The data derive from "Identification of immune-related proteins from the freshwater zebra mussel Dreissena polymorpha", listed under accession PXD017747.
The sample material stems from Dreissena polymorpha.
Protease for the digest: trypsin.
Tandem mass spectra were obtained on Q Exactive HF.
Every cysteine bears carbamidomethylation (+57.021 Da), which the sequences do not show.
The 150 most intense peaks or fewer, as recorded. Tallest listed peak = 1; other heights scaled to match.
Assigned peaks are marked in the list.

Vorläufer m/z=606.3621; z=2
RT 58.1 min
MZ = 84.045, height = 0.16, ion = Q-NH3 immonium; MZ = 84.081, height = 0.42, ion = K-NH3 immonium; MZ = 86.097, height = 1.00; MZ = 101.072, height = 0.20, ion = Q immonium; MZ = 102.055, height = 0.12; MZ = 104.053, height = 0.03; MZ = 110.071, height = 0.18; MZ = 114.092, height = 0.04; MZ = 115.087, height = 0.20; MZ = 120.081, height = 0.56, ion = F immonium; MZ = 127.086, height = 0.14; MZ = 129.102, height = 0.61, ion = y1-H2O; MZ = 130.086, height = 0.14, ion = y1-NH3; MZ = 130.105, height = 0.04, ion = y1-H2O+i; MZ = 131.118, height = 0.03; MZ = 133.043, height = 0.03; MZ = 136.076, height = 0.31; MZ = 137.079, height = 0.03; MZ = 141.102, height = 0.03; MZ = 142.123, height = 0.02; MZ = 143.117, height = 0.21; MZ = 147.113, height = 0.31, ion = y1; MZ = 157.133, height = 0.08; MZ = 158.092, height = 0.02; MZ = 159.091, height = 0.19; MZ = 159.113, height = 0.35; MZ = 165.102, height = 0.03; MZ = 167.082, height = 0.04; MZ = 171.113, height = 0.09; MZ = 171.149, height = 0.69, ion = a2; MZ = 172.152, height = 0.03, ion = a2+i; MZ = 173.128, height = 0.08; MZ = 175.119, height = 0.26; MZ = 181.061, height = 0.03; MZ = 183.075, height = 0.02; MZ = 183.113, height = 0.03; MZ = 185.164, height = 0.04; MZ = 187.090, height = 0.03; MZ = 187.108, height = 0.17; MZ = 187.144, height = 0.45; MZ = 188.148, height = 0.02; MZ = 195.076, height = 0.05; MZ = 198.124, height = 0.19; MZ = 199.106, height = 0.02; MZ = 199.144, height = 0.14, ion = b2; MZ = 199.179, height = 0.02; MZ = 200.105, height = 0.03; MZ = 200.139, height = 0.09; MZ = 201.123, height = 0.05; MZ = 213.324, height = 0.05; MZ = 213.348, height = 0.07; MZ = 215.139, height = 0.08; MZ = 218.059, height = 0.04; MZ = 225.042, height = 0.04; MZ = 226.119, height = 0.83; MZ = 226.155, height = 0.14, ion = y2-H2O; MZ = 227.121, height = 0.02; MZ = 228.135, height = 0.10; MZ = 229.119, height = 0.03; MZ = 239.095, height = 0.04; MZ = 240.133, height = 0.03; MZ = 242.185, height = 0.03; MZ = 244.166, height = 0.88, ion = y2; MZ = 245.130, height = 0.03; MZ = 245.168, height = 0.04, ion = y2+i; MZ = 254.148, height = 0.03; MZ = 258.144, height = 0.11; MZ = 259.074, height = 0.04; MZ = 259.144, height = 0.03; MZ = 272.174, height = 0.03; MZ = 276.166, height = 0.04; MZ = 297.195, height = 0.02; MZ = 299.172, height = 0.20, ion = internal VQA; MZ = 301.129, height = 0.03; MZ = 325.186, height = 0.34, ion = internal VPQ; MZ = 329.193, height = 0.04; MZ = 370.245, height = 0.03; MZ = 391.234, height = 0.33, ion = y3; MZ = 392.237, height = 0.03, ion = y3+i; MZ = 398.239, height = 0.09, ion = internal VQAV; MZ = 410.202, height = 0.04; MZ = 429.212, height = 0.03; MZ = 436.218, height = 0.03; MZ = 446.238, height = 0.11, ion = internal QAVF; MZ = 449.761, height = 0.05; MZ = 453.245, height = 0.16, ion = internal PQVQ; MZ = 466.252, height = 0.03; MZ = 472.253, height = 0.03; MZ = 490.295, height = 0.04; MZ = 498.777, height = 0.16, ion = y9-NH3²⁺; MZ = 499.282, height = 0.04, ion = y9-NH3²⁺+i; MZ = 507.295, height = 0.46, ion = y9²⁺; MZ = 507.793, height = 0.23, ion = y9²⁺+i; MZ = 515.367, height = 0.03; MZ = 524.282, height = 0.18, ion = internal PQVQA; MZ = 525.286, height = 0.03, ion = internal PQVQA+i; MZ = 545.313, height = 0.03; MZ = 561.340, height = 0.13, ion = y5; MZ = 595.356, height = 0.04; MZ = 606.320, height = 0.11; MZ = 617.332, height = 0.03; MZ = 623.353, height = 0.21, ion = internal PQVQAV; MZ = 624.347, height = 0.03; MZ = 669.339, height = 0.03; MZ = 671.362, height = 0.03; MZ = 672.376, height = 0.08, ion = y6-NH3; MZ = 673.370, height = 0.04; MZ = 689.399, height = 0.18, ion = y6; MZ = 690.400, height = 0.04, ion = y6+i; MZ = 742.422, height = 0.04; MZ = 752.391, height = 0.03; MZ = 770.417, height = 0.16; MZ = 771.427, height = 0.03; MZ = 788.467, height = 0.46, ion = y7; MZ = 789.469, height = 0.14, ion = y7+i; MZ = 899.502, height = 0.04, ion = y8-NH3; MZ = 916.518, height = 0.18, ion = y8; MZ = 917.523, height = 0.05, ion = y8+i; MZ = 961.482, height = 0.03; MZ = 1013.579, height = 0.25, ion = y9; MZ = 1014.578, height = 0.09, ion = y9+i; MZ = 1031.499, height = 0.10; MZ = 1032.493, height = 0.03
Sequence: VVPQVQAVFPK
Reliability: 99%
Modified residues: none; Molecular formula: C58H94N14O14; Error: +1.9 ppm; Matched intensity: 53%; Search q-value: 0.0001; Protein's organism: Dreissena polymorpha; Residues the ladder does not order: A7-V8
Looks chimeric with: SVALWNIALDEHHGPR, charge 3, m/z 605.65; its peaks: 175.12 = y1, 187.11 = b2, 258.14 = b3, 272.17 = y2, 329.19 = y3, 466.25 = y4, 1031.50 = y9